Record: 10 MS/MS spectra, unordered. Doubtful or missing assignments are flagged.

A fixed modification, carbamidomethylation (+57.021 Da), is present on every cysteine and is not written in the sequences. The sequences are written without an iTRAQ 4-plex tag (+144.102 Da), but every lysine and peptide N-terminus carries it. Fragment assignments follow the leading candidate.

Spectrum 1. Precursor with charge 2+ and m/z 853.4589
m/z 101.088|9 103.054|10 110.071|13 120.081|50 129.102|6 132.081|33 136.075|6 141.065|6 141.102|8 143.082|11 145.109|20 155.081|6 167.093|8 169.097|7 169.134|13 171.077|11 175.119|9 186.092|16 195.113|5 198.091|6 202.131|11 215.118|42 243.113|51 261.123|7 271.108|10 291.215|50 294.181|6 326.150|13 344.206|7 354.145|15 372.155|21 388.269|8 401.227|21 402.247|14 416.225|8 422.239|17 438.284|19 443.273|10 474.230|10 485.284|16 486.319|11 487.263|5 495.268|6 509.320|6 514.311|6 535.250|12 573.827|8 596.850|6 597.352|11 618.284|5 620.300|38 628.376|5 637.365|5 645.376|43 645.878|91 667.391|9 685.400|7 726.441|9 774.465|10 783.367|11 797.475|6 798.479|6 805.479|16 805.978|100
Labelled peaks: no ion series assigned
Peptide candidates: no confident match

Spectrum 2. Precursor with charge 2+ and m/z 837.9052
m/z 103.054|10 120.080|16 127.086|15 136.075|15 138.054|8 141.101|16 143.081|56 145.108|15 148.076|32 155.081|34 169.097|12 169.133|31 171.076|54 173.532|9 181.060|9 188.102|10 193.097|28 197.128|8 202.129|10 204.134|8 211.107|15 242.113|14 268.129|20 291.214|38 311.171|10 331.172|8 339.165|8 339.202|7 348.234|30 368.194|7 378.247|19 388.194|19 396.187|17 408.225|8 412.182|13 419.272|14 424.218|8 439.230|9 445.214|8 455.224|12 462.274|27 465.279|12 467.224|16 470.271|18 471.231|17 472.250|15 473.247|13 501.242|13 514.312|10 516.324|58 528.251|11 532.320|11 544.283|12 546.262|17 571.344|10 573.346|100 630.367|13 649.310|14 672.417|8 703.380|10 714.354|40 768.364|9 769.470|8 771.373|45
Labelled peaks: no ion series assigned
Peptide candidates: none found

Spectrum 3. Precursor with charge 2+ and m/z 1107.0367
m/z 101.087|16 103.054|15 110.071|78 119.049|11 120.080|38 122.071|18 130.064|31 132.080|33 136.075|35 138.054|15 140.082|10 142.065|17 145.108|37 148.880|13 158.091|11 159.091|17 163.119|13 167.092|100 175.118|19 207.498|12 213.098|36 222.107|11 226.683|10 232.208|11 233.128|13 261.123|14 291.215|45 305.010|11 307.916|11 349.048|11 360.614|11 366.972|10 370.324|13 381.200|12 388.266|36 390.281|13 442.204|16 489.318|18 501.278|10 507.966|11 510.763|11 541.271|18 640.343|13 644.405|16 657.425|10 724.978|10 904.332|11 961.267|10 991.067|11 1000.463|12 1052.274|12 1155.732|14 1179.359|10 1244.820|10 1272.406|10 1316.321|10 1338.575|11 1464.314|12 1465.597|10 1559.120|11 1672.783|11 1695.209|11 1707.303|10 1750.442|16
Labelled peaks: no ion series assigned
Peptide candidates: no confident match

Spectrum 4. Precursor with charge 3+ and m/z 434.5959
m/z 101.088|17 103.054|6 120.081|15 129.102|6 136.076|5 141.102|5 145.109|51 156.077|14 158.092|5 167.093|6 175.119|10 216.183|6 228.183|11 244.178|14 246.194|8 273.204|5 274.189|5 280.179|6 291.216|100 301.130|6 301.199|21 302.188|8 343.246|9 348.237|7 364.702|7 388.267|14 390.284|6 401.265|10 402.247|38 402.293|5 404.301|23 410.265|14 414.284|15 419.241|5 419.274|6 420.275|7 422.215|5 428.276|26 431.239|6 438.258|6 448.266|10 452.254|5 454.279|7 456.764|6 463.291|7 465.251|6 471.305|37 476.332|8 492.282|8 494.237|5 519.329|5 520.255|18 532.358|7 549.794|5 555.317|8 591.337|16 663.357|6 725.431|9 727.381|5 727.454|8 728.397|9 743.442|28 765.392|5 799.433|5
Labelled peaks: no ion series assigned
Peptide candidates: no confident match

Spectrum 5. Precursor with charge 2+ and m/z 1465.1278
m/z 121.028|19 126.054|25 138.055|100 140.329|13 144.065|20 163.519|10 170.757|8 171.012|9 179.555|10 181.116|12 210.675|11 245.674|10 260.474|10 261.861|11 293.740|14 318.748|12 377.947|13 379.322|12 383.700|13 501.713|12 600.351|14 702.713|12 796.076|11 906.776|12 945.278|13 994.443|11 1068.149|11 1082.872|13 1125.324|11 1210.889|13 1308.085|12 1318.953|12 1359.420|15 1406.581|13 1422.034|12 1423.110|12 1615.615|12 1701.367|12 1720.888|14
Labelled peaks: no ion series assigned
Peptide candidates: not identified

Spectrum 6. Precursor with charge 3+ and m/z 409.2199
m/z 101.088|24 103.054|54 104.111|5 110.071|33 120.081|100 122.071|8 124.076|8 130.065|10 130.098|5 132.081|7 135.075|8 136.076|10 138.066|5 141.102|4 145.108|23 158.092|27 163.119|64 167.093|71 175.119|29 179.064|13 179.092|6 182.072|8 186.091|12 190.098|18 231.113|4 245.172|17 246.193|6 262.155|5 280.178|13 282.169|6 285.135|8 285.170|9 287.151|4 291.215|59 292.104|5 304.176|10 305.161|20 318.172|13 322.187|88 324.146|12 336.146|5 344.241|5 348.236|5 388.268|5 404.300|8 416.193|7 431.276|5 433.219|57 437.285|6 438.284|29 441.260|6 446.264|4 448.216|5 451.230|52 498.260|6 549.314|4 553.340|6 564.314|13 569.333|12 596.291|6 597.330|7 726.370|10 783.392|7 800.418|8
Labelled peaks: no ion series assigned
Peptide candidates: unknown

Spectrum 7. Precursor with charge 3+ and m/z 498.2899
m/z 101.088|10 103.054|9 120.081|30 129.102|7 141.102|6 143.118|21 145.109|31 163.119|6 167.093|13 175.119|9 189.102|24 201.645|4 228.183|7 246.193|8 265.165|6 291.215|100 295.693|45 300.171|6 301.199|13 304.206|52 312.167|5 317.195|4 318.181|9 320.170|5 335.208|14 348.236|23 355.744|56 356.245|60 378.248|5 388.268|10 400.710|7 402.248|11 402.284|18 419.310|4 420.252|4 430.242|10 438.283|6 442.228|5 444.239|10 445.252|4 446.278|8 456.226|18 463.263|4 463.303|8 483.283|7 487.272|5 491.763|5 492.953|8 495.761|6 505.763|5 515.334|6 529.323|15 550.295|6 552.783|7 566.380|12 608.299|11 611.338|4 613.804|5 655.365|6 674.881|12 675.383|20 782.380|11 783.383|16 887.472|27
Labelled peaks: no ion series assigned
Peptide candidates: no confident match

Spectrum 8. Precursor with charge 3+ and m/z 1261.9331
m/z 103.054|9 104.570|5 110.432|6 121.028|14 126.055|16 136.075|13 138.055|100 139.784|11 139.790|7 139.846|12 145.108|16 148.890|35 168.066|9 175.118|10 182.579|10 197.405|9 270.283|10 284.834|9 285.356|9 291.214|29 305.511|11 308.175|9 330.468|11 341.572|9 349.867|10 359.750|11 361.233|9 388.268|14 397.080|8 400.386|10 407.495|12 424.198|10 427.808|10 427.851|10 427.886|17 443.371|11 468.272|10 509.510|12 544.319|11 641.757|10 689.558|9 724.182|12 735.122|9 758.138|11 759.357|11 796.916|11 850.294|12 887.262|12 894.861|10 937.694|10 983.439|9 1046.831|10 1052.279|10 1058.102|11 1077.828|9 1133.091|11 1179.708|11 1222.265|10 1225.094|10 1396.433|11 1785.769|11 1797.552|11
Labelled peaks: no ion series assigned
Peptide candidates: unassigned

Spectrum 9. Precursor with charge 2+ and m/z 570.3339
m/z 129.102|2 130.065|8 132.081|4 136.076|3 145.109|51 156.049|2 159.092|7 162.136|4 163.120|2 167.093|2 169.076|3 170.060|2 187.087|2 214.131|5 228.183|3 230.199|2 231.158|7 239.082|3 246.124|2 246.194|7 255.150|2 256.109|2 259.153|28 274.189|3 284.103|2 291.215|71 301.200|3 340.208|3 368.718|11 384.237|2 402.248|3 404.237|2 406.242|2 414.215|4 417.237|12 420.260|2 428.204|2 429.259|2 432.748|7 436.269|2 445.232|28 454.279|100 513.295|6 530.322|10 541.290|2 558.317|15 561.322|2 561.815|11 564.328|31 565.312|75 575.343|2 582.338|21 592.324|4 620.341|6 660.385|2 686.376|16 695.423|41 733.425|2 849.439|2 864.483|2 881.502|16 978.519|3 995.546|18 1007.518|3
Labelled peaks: no ion series assigned
Peptide candidates: none found

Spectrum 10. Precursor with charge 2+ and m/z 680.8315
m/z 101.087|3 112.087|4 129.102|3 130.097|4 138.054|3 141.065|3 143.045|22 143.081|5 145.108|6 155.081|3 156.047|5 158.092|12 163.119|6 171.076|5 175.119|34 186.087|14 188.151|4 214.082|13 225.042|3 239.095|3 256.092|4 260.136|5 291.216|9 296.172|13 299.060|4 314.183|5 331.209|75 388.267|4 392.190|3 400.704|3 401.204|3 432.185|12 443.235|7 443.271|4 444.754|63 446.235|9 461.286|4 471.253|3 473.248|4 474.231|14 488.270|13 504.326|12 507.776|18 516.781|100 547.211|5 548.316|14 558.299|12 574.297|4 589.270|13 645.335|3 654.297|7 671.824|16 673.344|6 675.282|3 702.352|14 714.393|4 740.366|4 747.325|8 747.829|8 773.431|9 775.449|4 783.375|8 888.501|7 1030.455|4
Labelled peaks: no ion series assigned
Peptide candidates: unassigned

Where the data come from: The sample originates from Homo sapiens. Protein digestion was performed with trypsin. Acquisition details: instrument LTQ Orbitrap, fragmentation HCD.